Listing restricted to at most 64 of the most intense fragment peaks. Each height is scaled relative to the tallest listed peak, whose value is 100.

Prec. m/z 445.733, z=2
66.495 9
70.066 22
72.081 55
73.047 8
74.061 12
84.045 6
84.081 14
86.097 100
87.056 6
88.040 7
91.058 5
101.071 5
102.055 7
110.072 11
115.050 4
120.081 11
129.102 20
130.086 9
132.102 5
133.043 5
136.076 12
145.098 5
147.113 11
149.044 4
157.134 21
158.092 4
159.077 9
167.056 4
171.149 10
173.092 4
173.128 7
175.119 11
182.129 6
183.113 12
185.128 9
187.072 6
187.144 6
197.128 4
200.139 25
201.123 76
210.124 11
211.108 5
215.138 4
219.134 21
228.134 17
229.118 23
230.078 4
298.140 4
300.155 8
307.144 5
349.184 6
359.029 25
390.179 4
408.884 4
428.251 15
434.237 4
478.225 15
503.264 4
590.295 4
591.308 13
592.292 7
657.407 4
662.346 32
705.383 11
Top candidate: DIAIESSR
Confidence: 99%
Other candidates: none
Formula: C36H63N11O15 | Calculated monoisotopic mass: 889.4505 Da | Matched intensity: 38% | Source protein: Kinase, NEK (GL50803_0016967, A8B932) | Taxon: Giardia intestinalis | Order taken from the database: D1-I2
Ions assigned: y1 (175.119), y3 (349.184), y4 (478.225), y5 (591.308), y6 (662.346), b2 (229.118), b3 (300.155), y1-17 (158.092), b2-18 (211.108), a1 (88.040), a2 (201.123), imm(E-18) (84.045), imm(L/I) (86.097), imm(E) (102.055)

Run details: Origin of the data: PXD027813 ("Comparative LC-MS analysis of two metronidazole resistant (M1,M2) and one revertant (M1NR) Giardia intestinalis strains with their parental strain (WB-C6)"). Species sampled: Giardia lamblia ATCC 50803. Experimental condition: material: trophozoite cells; medium: TYI-S-33; strain: WB-C6; genotype: parental, metronidazole sensitive. The proteins were cleaved with trypsin. Mass spectrometer Q Exactive Plus, fragmentation HCD.